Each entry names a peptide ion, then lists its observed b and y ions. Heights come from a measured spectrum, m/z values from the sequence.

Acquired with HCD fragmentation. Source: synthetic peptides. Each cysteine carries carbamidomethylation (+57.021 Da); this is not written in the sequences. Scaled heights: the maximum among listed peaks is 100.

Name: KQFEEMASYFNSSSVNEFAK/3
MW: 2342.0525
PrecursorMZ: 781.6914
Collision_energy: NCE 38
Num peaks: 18
147.1128 89 y1
218.1499 63 y2
257.1608 14 b2
365.2183 75 y3
494.2609 42 y4
533.2719 14 b4
608.3038 100 y5
662.3144 72 b5
707.3723 37 y6
775.3350 15 b13 2+
793.3549 68 b6
794.4043 77 y7
864.3920 50 b7
881.4363 81 y8
951.4241 80 b8
968.4683 58 y9
1082.5112 46 y10
1114.4874 48 b9

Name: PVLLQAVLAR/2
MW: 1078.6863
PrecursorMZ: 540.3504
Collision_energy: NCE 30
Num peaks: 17
175.1190 7 y1
197.1284 70 b2
246.1561 3 y2
310.2125 52 b3
359.2401 6 y3
385.7478 2 y7 2+
423.2966 12 b4
442.2898 2 y8 2+
458.3085 11 y4
529.3456 32 y5
551.3552 5 b5
622.3923 4 b6
657.4042 60 y6
721.4607 1 b7
770.4883 59 y7
883.5724 100 y8
982.6407 15 y9

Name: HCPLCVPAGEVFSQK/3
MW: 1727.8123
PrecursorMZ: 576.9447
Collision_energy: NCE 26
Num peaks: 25
147.1128 3 y1
254.6205 4 b4 2+
275.1714 1 y2
298.0968 9 b2
334.6358 18 b5 2+
362.2034 3 y3
384.1700 5 b6 2+
395.1496 1 b3
432.6964 4 b7 2+
481.7507 100 y9 2+
508.2337 15 b4
509.2718 6 y4
531.2849 3 y10 2+
561.2469 2 b10 2+
608.3402 18 y5
610.7812 1 b11 2+
668.2643 41 b5
737.3828 2 y6
767.3327 53 b6
794.4043 24 y7
865.4414 14 y8
962.4942 81 y9
992.4441 1 b9
1061.5626 2 y10
1121.4867 1 b10

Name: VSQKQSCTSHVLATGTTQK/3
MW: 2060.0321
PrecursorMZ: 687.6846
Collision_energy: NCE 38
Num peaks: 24
147.1128 34 y1
187.1077 12 b2
275.1714 18 y2
376.2191 32 y3
477.2667 5 y4
528.2958 6 y10 2+
534.2882 30 y5
571.3198 12 b5
571.8118 4 y11 2+
572.2642 30 b10 2+
621.7984 18 b11 2+
635.3359 41 y6
678.3405 13 b12 2+
706.3730 57 y7
713.8590 4 b13 2+
745.8670 20 y14 2+
792.8936 5 b15 2+
809.8963 5 y15 2+
819.4570 100 y8
873.9438 12 y16 2+
918.5255 44 y9
1006.4622 15 b9
1055.5844 5 y10
1143.5211 4 b10

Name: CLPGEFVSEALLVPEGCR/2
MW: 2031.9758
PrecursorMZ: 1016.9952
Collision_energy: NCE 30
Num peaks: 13
175.1190 4 y1
274.1220 7 b2
618.2664 100 y5
717.3348 38 y6
830.4189 20 y7
880.4378 40 y16 2+
943.5030 20 y8
1014.5401 22 y9
1143.5826 15 y10
1230.6147 37 y11
1329.6831 17 y12
1476.7516 13 y13
1759.8684 12 y16

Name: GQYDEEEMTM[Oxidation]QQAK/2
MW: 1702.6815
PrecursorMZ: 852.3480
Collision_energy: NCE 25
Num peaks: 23
147.1128 18 y1
186.0873 100 b2
218.1499 32 y2
346.2085 20 y3
349.1506 27 b3
464.1776 15 b4
474.2671 17 y4
593.2202 12 b5
621.3025 29 y5
722.2628 10 b6
722.3502 53 y6
759.8080 36 y12 2+
851.3054 15 b7
853.3906 72 y7
982.3458 6 b8
982.4332 79 y8
1083.3936 13 b9
1111.4758 62 y9
1230.4290 9 b10
1240.5184 41 y10
1355.5454 72 y11
1518.6086 57 y12
1557.5833 18 b13

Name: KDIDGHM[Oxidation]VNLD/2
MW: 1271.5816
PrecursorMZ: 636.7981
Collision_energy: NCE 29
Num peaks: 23
134.0448 2 y1
244.1292 11 b2
247.1288 19 y2
333.6639 7 b6 2+
357.2133 9 b3
361.1718 9 y3
407.1816 31 b7 2+
456.7158 19 b8 2+
460.2402 2 y4
472.2402 15 b4
513.7373 100 b9 2+
529.2617 4 b5
570.2793 45 b10 2+
607.2756 2 y5
666.3206 18 b6
744.3345 2 y6
801.3560 5 y7
813.3560 9 b7
912.4244 11 b8
916.3829 4 y8
1026.4673 9 b9
1029.4669 3 y9
1144.4939 4 y10

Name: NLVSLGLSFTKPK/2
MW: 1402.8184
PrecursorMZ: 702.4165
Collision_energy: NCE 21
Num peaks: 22
147.1128 4 y1
228.1343 53 b2
244.1656 40 y2
327.2027 49 b3
372.2605 10 y3
414.2347 14 b4
527.3188 7 b5
539.3188 13 y10 2+
584.3402 5 b6
588.8530 51 y11 2+
620.3766 7 y5
645.3950 7 y12 2+
697.4243 8 b7
707.4086 30 y6
784.4564 4 b8
820.4927 16 y7
877.5142 59 y8
990.5983 13 y9
1032.5724 10 b10
1077.6302 100 y10
1160.6674 17 b11
1176.6987 37 y11

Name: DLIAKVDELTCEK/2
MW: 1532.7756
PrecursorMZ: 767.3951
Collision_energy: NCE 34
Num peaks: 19
147.1128 64 y1
229.1183 100 b2
276.1554 9 y2
342.2024 51 b3
413.2395 16 b4
436.1860 26 y3
537.2337 28 y4
561.2790 25 y9 2+
596.7975 24 y10 2+
640.4028 12 b6
650.3178 11 y5
653.3396 23 y11 2+
755.4298 7 b7
779.3604 17 y6
894.3873 40 y7
993.4557 54 y8
1121.5507 26 y9
1192.5878 34 y10
1305.6719 9 y11

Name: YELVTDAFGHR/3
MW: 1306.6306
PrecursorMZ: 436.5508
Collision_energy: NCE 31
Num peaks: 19
156.5926 2 y2 2+
175.1190 22 y1
185.1033 4 y3 2+
258.6375 7 y4 2+
293.1132 49 b2
294.1561 8 y5 2+
312.1779 8 y2
351.6695 5 y6 2+
369.1993 51 y3
402.1934 30 y7 2+
406.1973 14 b3
451.7276 14 y8 2+
505.2657 4 b4
508.2696 12 y9 2+
516.2678 44 y4
587.3049 38 y5
702.3318 40 y6
803.3795 100 y7
902.4479 20 y8

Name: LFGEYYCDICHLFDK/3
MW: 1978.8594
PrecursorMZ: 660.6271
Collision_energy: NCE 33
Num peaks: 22
147.1128 38 y1
261.1598 65 b2
262.1397 47 y2
318.1812 21 b3
409.2082 60 y3
447.2238 9 b4
522.2922 33 y4
524.2501 10 y8 2+
604.2654 41 y9 2+
659.3511 44 y5
685.7970 62 y10 2+
767.3287 61 y11 2+
819.3818 59 y6
831.8500 10 y12 2+
860.3607 100 y13 2+
932.4658 36 y7
933.8949 40 y14 2+
1047.4928 52 y8
1207.5234 99 y9
1370.5868 45 y10
1458.5817 12 b11
1533.6501 11 y11

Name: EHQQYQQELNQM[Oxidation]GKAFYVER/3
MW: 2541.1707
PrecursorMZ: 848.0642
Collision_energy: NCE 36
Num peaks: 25
175.1190 48 y1
267.1088 100 b2
304.1616 12 y2
395.1674 45 b3
403.2299 20 y3
407.6776 7 b6 2+
471.7068 6 b7 2+
523.2260 17 b4
558.7789 5 y9 2+
566.2933 36 y4
679.8297 5 y11 2+
686.2892 12 b5
713.3617 36 y5
736.3718 5 y12 2+
784.3988 90 y6
814.3478 16 b6
912.4938 11 y7
942.4064 11 b7
969.5153 57 y8
1071.4490 15 b8
1116.5507 11 y9
1138.5419 6 y18 2+
1184.5331 6 b9
1184.5367 6 b19 2+
1358.6521 7 y11